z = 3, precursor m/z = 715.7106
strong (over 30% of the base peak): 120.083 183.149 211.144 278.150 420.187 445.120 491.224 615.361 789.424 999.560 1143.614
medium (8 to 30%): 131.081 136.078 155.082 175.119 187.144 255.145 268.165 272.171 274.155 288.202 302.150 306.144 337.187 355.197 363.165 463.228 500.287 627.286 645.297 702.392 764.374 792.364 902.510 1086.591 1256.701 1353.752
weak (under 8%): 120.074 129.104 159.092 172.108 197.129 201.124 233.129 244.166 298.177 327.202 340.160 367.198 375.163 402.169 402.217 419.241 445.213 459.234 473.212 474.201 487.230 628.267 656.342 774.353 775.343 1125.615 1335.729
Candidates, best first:
1) [Carbamidomethyl]-TFGGAPGFPLGSPLSSPVFPR (60%)
Measured neutral mass: 2144.110 Da
Annotation: 120.083 [immonium F]; 131.081 [a(1)]; 155.082 [int. PG]; 175.119 [y(1)]; 183.149 [int. PL-CO]; 197.129 [int. PV]; 201.124 [int. LS]; 211.144 [int. PL]; 255.145 [y(2)-NH3]; 268.165 [int. PLG]; 272.171 [y(2)]; 278.150 [a(2)]; 298.177 [int. SPL]; 302.150 [int. PGF]; 306.144 [b(2)]; 355.197 [int. PLGS]; 363.165 [b(3)]; 402.217 [y(3)-NH3]; 419.241 [y(3)]; 420.187 [b(4)]; 463.228 [a(5)]; 473.212 [b(5)-H2O]; 491.224 [b(5)]; 500.287 [y(9) 2+]; 615.361 [y(5)]; 627.286 [b(7)-H2O]; 645.297 [b(7)]; 702.392 [y(6)]; 764.374 [a(8)]; 774.353 [b(8)-H2O]; 789.424 [y(7)]; 792.364 [b(8)]; 902.510 [y(8)]; 999.560 [y(9)]; 1086.591 [y(10)]; 1143.614 [y(11)]; 1256.701 [y(12)]; 1335.729 [y(13)-H2O]; 1353.752 [y(13)]

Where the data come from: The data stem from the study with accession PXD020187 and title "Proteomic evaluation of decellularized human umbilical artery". Sample organism: Homo sapiens. Experimental condition: material: umbilical artery; treatment: native (not decellularized). Digested with trypsin. Fragmentation: HCD; instrument: LTQ.